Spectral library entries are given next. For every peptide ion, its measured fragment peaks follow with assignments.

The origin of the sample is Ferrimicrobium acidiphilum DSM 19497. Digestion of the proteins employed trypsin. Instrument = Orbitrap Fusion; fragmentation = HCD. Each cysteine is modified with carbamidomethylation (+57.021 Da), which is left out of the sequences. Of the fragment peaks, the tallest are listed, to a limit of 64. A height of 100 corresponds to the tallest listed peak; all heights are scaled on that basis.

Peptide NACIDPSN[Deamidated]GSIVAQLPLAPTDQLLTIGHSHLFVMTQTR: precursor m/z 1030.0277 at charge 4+
173.3995 (7), 183.1495 (3) (int. LP-CO), 200.1033 (4) (int. AQ), 211.1439 (3) (int. LP), 255.1091 (2), 282.1825 (5) (int. PLA), 299.1723 (2) (int. VAQ), 346.1186 (7) (b3)
368.1939 (3) (y6++), 389.1506 (5) (int. CID), 459.2051 (4) (b4), 556.7410 (3), 574.2314 (11) (b5), 595.3115 (2) (int. PLAPTD), 615.2807 (8), 650.7956 (5)
656.3242 (2), 727.3702 (3), 758.3138 (2) (b7), 765.7381 (2) (y20+++), 766.0737 (8), 771.3632 (5), 789.4182 (3) (y21+++), 817.9343 (2)
818.4304 (3), 855.4252 (6), 859.4640 (24) (y23+++), 882.4586 (2) (y7), 891.4575 (2), 897.1606 (4) (y24+++), 968.5095 (7), 970.4545 (4)
991.5416 (2) (y17++), 999.3914 (3) (b10-H2O), 1017.4000 (4) (b10), 1083.5347 (6), 1085.5522 (2), 1112.4718 (4) (b11-H2O), 1130.4845 (9) (b11), 1148.1040 (39) (y20++)
1181.9631 (5) (y33+++), 1219.6279 (3) (y10), 1229.5558 (8) (b12), 1240.1549 (4) (y22++), 1279.6827 (3) (y23-H2O++), 1288.6902 (100) (y23++), 1300.5908 (5) (b13), 1322.6484 (2)
1323.6547 (4), 1345.2352 (5) (y24++), 1357.7029 (2), 1401.2618 (4), 1409.2588 (3) (y25++), 1410.7180 (2), 1411.6169 (2) (b14-NH3), 1413.7031 (5) (y12)
1428.6471 (9) (b14), 1444.7849 (4) (y26++), 1495.3175 (3), 1524.7085 (3) (b15-NH3), 1525.7418 (2), 1526.7875 (2) (y13), 1541.7281 (11) (b15), 1627.8285 (2) (y14)
Confidence: 95%

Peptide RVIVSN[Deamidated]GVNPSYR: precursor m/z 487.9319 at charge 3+
129.1016 (3) (int. GV-CO), 145.0605 (2), 157.0966 (2) (int. GV), 173.3959 (5), 175.1184 (4) (y1), 203.0656 (2) (int. SN[Deamidated]), 214.1181 (3) (int. VN), 219.1154 (2)
226.1182 (2), 242.0782 (2) (int. SN[Deamidated]G-H2O), 256.1765 (2) (b2), 260.0871 (2) (int. SN[Deamidated]G), 261.6368 (24) (y4++), 280.6266 (10), 295.1395 (1), 301.1410 (2)
301.6319 (15), 310.1471 (4) (y5-NH3++), 313.1510 (5), 318.6584 (6) (y5++), 331.1604 (2), 338.1812 (3) (y2), 341.1455 (2), 341.2672 (2) (a3)
369.2606 (15) (b3), 390.7406 (4), 425.2148 (13) (y3), 440.3335 (5) (a4), 455.2733 (3), 468.3300 (25) (b4), 476.2516 (1), 504.2588 (4) (y4-H2O)
505.2413 (4) (y4-NH3), 522.2677 (88) (y4), 527.3661 (2) (a5), 529.2986 (3), 537.3504 (5) (b5-H2O), 555.3620 (13) (b5), 582.2994 (2), 591.2891 (4)
618.3018 (2) (y5-H2O), 619.2836 (5) (y5-NH3), 628.3652 (2), 636.3109 (63) (y5), 647.2794 (15), 670.3887 (13) (b6), 699.4164 (6) (a7), 709.3985 (5) (b7-H2O)
710.3899 (2) (b7-NH3), 725.3996 (2), 727.4118 (100) (b7), 735.3782 (3) (y6), 780.4795 (3), 792.4027 (4) (y7), 793.3912 (3), 798.4838 (14) (a8)
808.4699 (4) (b8-H2O), 826.4800 (33) (b8), 843.5072 (2), 907.4285 (3) (y8), 912.5200 (2), 922.5062 (1) (b9-H2O), 940.5230 (10) (b9), 994.4628 (4) (y9)
Confidence: 99%

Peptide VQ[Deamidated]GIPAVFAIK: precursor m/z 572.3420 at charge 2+
143.1177 (5), 173.3977 (4), 201.1234 (16) (a2), 229.1184 (22) (b2), 260.1975 (1) (y2), 268.1656 (3) (int. GIP), 272.1606 (1), 286.1400 (37) (b3)
300.1552 (1) (int. Q[Deamidated]GI), 331.2344 (2) (y3), 353.2196 (2), 371.2291 (23) (a4), 373.2344 (8) (y7++), 399.2241 (7) (b4), 415.2351 (2) (int. PAVF), 458.2766 (1)
478.3035 (4) (y4), 486.2716 (10) (int. PAVFA), 577.3702 (2) (y5), 599.3566 (6) (int. PAVFAI), 648.4077 (2) (y6), 656.3763 (3), 745.4610 (100) (y7), 769.4706 (1)
858.5403 (2) (y8), 915.5653 (33) (y9), 1044.6069 (6) (y10)
Confidence: 99%

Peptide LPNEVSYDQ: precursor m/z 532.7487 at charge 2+
102.0545 (12) (imm E), 108.2683 (7), 110.2923 (8), 120.0809 (17), 120.6061 (7), 130.0499 (45) (y1-NH3), 134.9304 (9), 136.0760 (25) (imm Y)
145.9386 (11), 147.0762 (100) (y1), 155.1227 (11), 173.3961 (82), 175.0714 (18), 183.0601 (11), 185.0550 (13), 225.4825 (11)
244.0935 (21) (y2-H2O), 245.0789 (28) (y2-NH3), 262.1046 (70) (y2), 341.1467 (24) (int. PNE), 350.1613 (16), 366.1276 (15), 390.1310 (14), 440.2162 (40) (int. PNEV)
448.2367 (21), 454.2319 (49) (b4), 519.2753 (18), 525.3046 (28) (a5), 553.3010 (63) (b5), 622.3214 (40) (b6-H2O), 640.3318 (33) (b6), 666.3344 (21)
696.8224 (54), 785.3847 (16) (b7-H2O), 803.3859 (18), 805.3419 (14), 841.8237 (13), 852.3531 (18), 918.4236 (77) (b8), 1051.7727 (13)
Confidence: 98%